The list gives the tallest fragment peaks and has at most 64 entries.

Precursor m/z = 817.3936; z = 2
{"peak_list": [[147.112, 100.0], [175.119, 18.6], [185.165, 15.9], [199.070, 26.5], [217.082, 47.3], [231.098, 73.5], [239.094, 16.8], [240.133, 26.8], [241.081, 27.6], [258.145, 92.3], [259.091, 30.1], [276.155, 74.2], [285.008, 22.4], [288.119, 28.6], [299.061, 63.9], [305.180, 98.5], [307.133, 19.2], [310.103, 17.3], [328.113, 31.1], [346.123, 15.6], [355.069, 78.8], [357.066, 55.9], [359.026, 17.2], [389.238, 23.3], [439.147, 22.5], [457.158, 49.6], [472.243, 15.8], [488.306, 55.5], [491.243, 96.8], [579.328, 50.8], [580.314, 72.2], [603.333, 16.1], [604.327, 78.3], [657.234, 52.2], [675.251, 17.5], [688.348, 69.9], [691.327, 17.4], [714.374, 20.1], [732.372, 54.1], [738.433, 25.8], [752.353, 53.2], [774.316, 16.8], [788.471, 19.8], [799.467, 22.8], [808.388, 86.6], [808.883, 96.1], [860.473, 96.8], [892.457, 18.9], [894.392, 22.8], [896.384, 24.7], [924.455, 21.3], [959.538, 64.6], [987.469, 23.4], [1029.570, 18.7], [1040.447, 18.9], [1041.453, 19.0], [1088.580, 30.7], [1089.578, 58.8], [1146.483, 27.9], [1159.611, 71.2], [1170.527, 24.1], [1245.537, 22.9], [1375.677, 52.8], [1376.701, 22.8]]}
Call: EESEAEVKEDVIEK
Chance of being right: 0.99
Modifications: none; Precursor error: -0.2 ppm; Intensity explained: 58%; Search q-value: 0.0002
Marked peaks:
  147.112 y(1)
  276.155 y(2)
  389.238 y(3)
  488.306 y(4)
  603.333 y(5)
  732.372 y(6)
  860.473 y(7)
  959.538 y(8)
  1088.580 y(9)
  1159.611 y(10)
  580.314 y(10)²⁺
  1375.677 y(12)
  688.348 y(12)²⁺
  259.091 b(2)
  346.123 b(3)
  675.251 b(6)
  774.316 b(7)
  1146.483 b(10)
  1245.537 b(11)
  258.145 y(2)-H2O
  714.374 y(6)-H2O
  241.081 b(2)-H2O
  328.113 b(3)-H2O
  457.158 b(4)-H2O
  657.234 b(6)-H2O
  231.098 a(2)
  808.388 precursor-H2O²⁺
  808.883 precursor-NH3²⁺
  199.070 int. ES-H2O
  217.082 int. ES
  288.119 int. SEA

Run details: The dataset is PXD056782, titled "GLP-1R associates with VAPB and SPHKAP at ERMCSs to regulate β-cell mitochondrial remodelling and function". Organism of origin: Rattus norvegicus. The sample: material: beta cell line (insulinoma cells); extract: anti-FLAG co-immunoprecipitate, on-bead tryptic digest. Protease for the digest: trypsin. Spectra were recorded on Q Exactive using HCD fragmentation.